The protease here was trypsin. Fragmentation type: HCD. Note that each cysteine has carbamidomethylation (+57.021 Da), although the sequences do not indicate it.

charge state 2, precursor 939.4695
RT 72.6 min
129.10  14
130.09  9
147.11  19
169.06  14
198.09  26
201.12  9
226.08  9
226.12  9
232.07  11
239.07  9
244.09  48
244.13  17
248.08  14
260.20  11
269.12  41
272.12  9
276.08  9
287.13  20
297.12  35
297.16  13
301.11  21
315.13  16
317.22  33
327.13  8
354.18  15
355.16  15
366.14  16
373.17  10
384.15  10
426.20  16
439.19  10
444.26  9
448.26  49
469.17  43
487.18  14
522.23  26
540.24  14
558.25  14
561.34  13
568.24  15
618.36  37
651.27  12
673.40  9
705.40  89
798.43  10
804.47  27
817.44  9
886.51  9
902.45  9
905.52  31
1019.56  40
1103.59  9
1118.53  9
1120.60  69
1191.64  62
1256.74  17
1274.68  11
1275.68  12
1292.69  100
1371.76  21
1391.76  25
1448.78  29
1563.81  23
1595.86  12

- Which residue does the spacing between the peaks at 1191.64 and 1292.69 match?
  The distance between the peaks is 101.05, which fits the residue mass of threonine (T), 101.05.

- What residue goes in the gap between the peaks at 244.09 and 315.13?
  The two peaks differ by 71.04; this matches alanine (A), residue mass 71.04.

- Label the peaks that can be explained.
  - 147.11: y1 +K
- 260.20: y2 +L
- 317.22: y3 +G
- 448.26: y4 +M
- 561.34: y5 +L
- 618.36: y6 +G
- 705.40: y7 +S
- 804.47: y8 +V
- 905.52: y9 +T
- 1019.56: y10 +N
- 1120.60: y11 +T
- 1191.64: y12 +A
- 1292.69: y13 +T
- 1391.76: y14 +V
- 1448.78: y15 +G
- 1563.81: y16 +N(+0.98)
- 244.09: b3 +EGG
- 315.13: b4 +A
- 487.18: b6 +N(+0.98)G
- 129.10: y1-18
- 130.09: y1-17
- 1274.68: y13-18
- 169.06: b2-18
- 226.08: b3-18
- 297.12: b4-18
- 469.17: b6-18
- 568.24: b7-18
- 287.13: a4
- 201.12: VT internal
- 226.12: VSG-18 internal
- 244.13: VSG internal
- 272.12: N(+0.98)GV internal
- 301.11: GGAN(+0.98) internal
- 373.17: N(+0.98)GVT internal
- 1275.68: y13-18 13C

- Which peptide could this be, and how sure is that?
  EGGAN(+0.98)GVTATNTVSGLMGLK - 99%

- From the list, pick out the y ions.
  y1, y2, y3, y4, y5, y6, y7, y8, y9, y10, y11, y12, y13, y14, y15 and y16.